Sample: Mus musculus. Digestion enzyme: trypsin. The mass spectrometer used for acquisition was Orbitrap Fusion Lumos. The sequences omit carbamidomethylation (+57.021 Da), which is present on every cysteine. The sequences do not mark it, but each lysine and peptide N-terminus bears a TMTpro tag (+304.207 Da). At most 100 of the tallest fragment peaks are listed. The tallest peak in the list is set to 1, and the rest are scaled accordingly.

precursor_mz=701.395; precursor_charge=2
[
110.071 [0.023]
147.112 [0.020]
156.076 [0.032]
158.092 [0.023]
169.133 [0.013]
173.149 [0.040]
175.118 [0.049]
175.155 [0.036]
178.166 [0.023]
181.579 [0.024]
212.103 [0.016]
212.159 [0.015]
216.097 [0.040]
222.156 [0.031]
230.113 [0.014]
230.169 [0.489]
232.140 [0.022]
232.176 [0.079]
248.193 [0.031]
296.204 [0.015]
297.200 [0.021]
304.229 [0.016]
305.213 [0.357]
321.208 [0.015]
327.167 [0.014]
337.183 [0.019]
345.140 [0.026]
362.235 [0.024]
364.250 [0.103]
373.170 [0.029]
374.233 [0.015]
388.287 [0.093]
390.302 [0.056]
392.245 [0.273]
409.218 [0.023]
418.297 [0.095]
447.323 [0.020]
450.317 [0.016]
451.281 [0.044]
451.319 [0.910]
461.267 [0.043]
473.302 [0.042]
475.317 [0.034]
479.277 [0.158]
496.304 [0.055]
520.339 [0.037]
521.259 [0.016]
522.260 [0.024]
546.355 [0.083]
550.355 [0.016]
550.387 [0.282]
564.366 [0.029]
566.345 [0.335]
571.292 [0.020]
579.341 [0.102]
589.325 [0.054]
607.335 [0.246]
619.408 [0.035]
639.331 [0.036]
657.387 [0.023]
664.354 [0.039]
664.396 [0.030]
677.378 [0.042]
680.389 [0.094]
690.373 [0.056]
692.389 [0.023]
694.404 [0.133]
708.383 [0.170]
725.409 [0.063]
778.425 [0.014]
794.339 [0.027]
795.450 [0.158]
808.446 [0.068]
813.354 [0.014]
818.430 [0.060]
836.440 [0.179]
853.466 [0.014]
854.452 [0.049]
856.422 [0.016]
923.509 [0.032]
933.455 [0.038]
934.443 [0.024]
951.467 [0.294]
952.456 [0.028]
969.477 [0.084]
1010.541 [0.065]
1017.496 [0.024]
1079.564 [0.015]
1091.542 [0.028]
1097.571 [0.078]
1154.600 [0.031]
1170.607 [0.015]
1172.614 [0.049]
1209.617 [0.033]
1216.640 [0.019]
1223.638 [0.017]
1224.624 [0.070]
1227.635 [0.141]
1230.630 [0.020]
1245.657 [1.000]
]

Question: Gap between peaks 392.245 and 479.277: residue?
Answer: The two peaks differ by 87.032; this matches serine (S), residue mass 87.032.

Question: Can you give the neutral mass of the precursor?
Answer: (m/z − 1.00728) × 2 = 1400.775 Da.

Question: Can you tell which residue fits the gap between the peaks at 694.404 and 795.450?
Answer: Gap: 101.046 | Match: threonine (T) | Residue mass: 101.048

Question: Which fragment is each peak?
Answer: 212.103 is int(QT-H2O), 216.097 is int(SQ), 230.113 is int(QT), 305.213 is cleaved tag, 345.140 is int(TQN[+0.9840]), 364.250 is a(1), 392.245 is b(1), 451.281 is a(2), 451.319 is y(1), 461.267 is b(2)-H2O, 479.277 is b(2), 566.345 is y(2), 579.341 is a(3), 589.325 is b(3)-H2O, 607.335 is b(3), 677.378 is y(3)-NH3, 680.389 is a(4), 690.373 is b(4)-H2O, 692.389 is parent-H2O++, 694.404 is y(3), 708.383 is b(4), 778.425 is y(4)-NH3, 795.450 is y(4), 808.446 is a(5), 818.430 is b(5)-H2O, 836.440 is b(5), 923.509 is y(5), 933.455 is b(6)-H2O, 934.443 is b(6)-NH3, 951.467 is b(6), 1010.541 is y(6)

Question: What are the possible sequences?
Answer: SSQTQN[+0.9840]K [very strong, 99%]

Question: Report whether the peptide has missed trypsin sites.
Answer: Missed cleavages: none.